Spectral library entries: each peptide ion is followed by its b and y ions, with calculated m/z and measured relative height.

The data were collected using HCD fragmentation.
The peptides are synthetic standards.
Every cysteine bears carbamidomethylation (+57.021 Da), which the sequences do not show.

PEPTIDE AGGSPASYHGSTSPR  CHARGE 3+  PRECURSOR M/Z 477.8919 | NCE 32
ion at 129.066, 200 <b2>
ion at 175.119, 20 <y1>
ion at 186.087, 110 <b3>
ion at 272.172, 40 <y2>
ion at 273.119, 70 <b4>
ion at 359.204, 30 <y3>
ion at 371.186, 190 <y7++>
ion at 452.717, 60 <y8++>
ion at 460.251, 40 <y4>
ion at 496.233, 230 <y9++>
ion at 531.752, 260 <y10++>
ion at 537.236, 10 <b12++>
ion at 547.283, 70 <y5>
ion at 580.278, 1000 <y11++>
ion at 604.305, 460 <y6>
ion at 623.794, 90 <y12++>
ion at 652.305, 130 <y13++>
ion at 680.816, 230 <y14++>
ion at 741.364, 310 <y7>
ion at 904.427, 90 <y8>
ion at 991.459, 130 <y9>
ion at 1062.496, 60 <y10>
ion at 1159.549, 20 <y11>

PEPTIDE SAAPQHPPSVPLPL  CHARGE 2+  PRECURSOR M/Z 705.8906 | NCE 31
ion at 159.076, 40 <b2>
ion at 229.155, 1000 <y2>
ion at 230.114, 20 <b3>
ion at 342.239, 10 <y3>
ion at 439.292, 40 <y4>
ion at 535.275, 20 <b11++>
ion at 592.284, 90 <b6>
ion at 689.337, 20 <b7>
ion at 819.497, 20 <y8>
ion at 873.421, 30 <b9>
ion at 972.490, 190 <b10>
ion at 1069.542, 10 <b11>
ion at 1181.668, 20 <y11>
ion at 1182.627, 330 <b12>

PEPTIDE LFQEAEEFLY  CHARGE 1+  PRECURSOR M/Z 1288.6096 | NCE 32
ion at 182.081, 24 <y1>
ion at 261.160, 798 <b2>
ion at 295.165, 95 <y2>
ion at 389.218, 1000 <b3>
ion at 442.234, 143 <y3>
ion at 518.261, 702 <b4>
ion at 571.276, 167 <y4>
ion at 589.298, 381 <b5>
ion at 700.319, 179 <y5>
ion at 718.341, 357 <b6>
ion at 847.383, 322 <b7>
ion at 994.452, 95 <b8>

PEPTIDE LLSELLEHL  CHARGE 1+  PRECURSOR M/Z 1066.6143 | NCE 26
ion at 269.161, 530 <y2>
ion at 398.203, 380 <y3>
ion at 443.250, 170 <b4>
ion at 511.287, 280 <y4>
ion at 556.334, 240 <b5>
ion at 624.372, 180 <y5>
ion at 669.418, 240 <b6>
ion at 753.414, 70 <y6>
ion at 798.461, 400 <b7>
ion at 840.446, 200 <y7>
ion at 935.520, 1000 <b8>
ion at 953.530, 210 <y8>

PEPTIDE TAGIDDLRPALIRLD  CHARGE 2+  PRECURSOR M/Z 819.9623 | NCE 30
ion at 230.114, 50 <b3>
ion at 247.129, 30 <y2>
ion at 403.230, 30 <y3>
ion at 477.298, 30 <y8++>
ion at 533.840, 1000 <y9++>
ion at 573.251, 40 <b6>
ion at 591.354, 270 <y10++>
ion at 696.902, 290 <b13++>
ion at 733.920, 60 <y13++>
ion at 753.444, 170 <b14++>
ion at 797.488, 200 <y7>
ion at 842.437, 90 <b8>
ion at 1236.695, 50 <b12>

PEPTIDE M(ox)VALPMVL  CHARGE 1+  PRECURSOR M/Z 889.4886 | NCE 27
ion at 231.170, 60 <y2>
ion at 247.111, 230 <b2>
ion at 318.148, 1000 <b3>
ion at 431.232, 350 <b4>
ion at 459.264, 980 <y4>
ion at 572.348, 110 <y5>
ion at 659.326, 70 <b6>
ion at 758.394, 170 <b7>

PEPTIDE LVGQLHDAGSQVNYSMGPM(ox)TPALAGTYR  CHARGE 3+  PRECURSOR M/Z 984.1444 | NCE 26
ion at 175.119, 22 <y1>
ion at 213.160, 43 <b2>
ion at 424.735, 43 <y8++>
ion at 496.251, 228 <y4>
ion at 553.783, 174 <b11++>
ion at 567.289, 228 <y5>
ion at 597.303, 641 <y11++>
ion at 603.317, 141 <b12++>
ion at 625.814, 435 <y12++>
ion at 648.383, 65 <b6>
ion at 660.339, 217 <b13++>
ion at 680.373, 141 <y6>
ion at 691.334, 174 <y13++>
ion at 734.850, 87 <y14++>
ion at 741.870, 272 <b14++>
ion at 751.410, 43 <y7>
ion at 763.410, 43 <b7>
ion at 785.386, 76 <b15++>
ion at 816.381, 33 <y15++>
ion at 834.447, 87 <b8>
ion at 848.462, 1000 <y8>
ion at 891.468, 76 <b9>
ion at 949.510, 283 <y9>
ion at 1096.546, 87 <y10>
ion at 1106.559, 196 <b11>
ion at 1193.598, 533 <y11>
ion at 1205.627, 293 <b12>
ion at 1250.620, 717 <y12>
ion at 1319.670, 217 <b13>
ion at 1381.660, 185 <y13>
ion at 1468.692, 228 <y14>
ion at 1482.734, 152 <b14>
ion at 1569.766, 109 <b15>
ion at 1631.756, 43 <y15>
ion at 1700.806, 141 <b16>
ion at 1757.828, 163 <b17>

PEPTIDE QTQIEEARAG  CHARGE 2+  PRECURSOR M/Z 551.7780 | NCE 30
ion at 147.076, 70 <y2>
ion at 230.114, 160 <b2>
ion at 303.178, 90 <y3>
ion at 358.172, 80 <b3>
ion at 373.196, 20 <y7++>
ion at 374.215, 340 <y4>
ion at 437.225, 30 <y8++>
ion at 471.256, 20 <b4>
ion at 478.743, 10 <b8++>
ion at 487.749, 20 <y9++>
ion at 503.257, 380 <y5>
ion at 632.300, 1000 <y6>
ion at 745.384, 520 <y7>
ion at 873.442, 370 <y8>
ion at 956.480, 20 <b8>
ion at 974.490, 70 <y9>

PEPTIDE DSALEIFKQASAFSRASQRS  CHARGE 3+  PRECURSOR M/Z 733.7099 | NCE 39
ion at 106.050, 36 <y1>
ion at 203.066, 262 <b2>
ion at 262.151, 24 <y2>
ion at 274.103, 571 <b3>
ion at 387.187, 238 <b4>
ion at 390.210, 36 <y3>
ion at 477.242, 48 <y4>
ion at 505.262, 48 <y9++>
ion at 516.230, 167 <b5>
ion at 548.279, 107 <y5>
ion at 548.778, 95 <y10++>
ion at 584.297, 298 <y11++>
ion at 595.806, 48 <b11++>
ion at 648.326, 536 <y12++>
ion at 704.380, 107 <y6>
ion at 712.374, 619 <y13++>
ion at 785.908, 1000 <y14++>
ion at 791.412, 36 <y7>
ion at 842.450, 619 <y15++>
ion at 905.460, 36 <b17++>
ion at 906.971, 607 <y16++>
ion at 963.513, 226 <y17++>
ion at 999.032, 48 <y18++>

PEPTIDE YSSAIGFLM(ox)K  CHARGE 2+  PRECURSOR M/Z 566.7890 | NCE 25
ion at 147.113, 50 <y1>
ion at 251.103, 510 <b2>
ion at 294.148, 100 <y2>
ion at 338.135, 50 <b3>
ion at 362.707, 80 <y6++>
ion at 407.232, 100 <y3>
ion at 409.172, 190 <b4>
ion at 441.741, 50 <y8++>
ion at 485.257, 30 <y9++>
ion at 522.256, 110 <b5>
ion at 554.301, 110 <y4>
ion at 611.322, 1000 <y5>
ion at 724.406, 490 <y6>
ion at 726.346, 10 <b7>
ion at 795.443, 230 <y7>
ion at 882.475, 860 <y8>
ion at 969.507, 320 <y9>
ion at 986.465, 10 <b9>

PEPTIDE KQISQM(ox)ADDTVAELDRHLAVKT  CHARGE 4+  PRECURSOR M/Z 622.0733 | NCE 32
ion at 120.066, 180 <y1>
ion at 248.160, 900 <y2>
ion at 257.161, 160 <b2>
ion at 293.171, 180 <b5++>
ion at 347.229, 220 <y3>
ion at 366.689, 1000 <b6++>
ion at 370.245, 840 <b3>
ion at 402.208, 80 <b7++>
ion at 412.759, 80 <y7++>
ion at 418.266, 160 <y4>
ion at 451.261, 80 <y12+++>
ion at 457.277, 220 <b4>
ion at 459.721, 40 <b8++>
ion at 470.272, 40 <y8++>
ion at 484.944, 40 <y13+++>
ion at 517.235, 40 <b9++>
ion at 523.286, 20 <y14+++>
ion at 526.814, 100 <y9++>
ion at 531.350, 60 <y5>
ion at 561.628, 20 <y15+++>
ion at 585.336, 1000 <b5>
ion at 591.336, 220 <y10++>
ion at 626.854, 940 <y11++>
ion at 634.319, 40 <y17+++>
ion at 676.388, 460 <y12++>
ion at 713.688, 40 <b19+++>
ion at 726.912, 320 <y13++>
ion at 732.371, 240 <b6>
ion at 784.426, 420 <y14++>
ion at 786.397, 40 <y21+++>
ion at 803.408, 80 <b7>
ion at 824.510, 60 <y7>
ion at 841.939, 560 <y15++>
ion at 877.458, 400 <y16++>
ion at 918.435, 40 <b8>
ion at 939.537, 40 <y8>
ion at 950.975, 80 <y17++>
ion at 1033.462, 60 <b9>
ion at 1052.621, 40 <y9>
ion at 1134.510, 40 <b10>
ion at 1181.664, 20 <y10>
ion at 1252.701, 20 <y11>

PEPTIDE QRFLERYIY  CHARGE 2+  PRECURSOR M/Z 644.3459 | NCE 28
ion at 182.081, 290 <y1>
ion at 285.167, 130 <b2>
ion at 295.165, 190 <y2>
ion at 415.735, 380 <b6++>
ion at 497.267, 350 <b7++>
ion at 553.809, 1000 <b8++>
ion at 580.317, 110 <y8++>
ion at 614.330, 340 <y4>
ion at 674.362, 260 <b5>
ion at 743.372, 130 <y5>
ion at 856.456, 210 <y6>
ion at 1003.525, 580 <y7>

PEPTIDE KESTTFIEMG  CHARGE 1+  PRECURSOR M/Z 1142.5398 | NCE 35
ion at 258.145, 630 <b2>
ion at 345.177, 320 <b3>
ion at 446.225, 240 <b4>
ion at 449.206, 120 <y4>
ion at 547.272, 510 <b5>
ion at 694.341, 920 <b6>
ion at 807.425, 1000 <b7>
ion at 936.467, 640 <b8>
ion at 1067.508, 240 <b9>

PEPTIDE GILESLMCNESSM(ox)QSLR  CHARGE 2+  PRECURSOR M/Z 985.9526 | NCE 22
ion at 171.113, 50 <b2>
ion at 175.119, 300 <y1>
ion at 284.197, 200 <b3>
ion at 288.203, 150 <y2>
ion at 375.235, 250 <y3>
ion at 413.239, 250 <b4>
ion at 500.271, 200 <b5>
ion at 503.294, 250 <y4>
ion at 613.356, 300 <b6>
ion at 650.329, 200 <y5>
ion at 679.779, 100 <y11++>
ion at 737.361, 350 <y6>
ion at 744.396, 300 <b7>
ion at 779.837, 150 <y13++>
ion at 824.393, 600 <y7>
ion at 844.358, 200 <y14++>
ion at 900.900, 400 <y15++>
ion at 904.427, 150 <b8>
ion at 953.436, 250 <y8>
ion at 1018.470, 100 <b9>
ion at 1067.479, 550 <y9>
ion at 1147.512, 250 <b10>
ion at 1227.509, 1000 <y10>
ion at 1321.576, 100 <b12>
ion at 1358.550, 1000 <y11>
ion at 1471.634, 200 <y12>
ion at 1558.666, 350 <y13>
ion at 1596.670, 100 <b14>
ion at 1687.708, 100 <y14>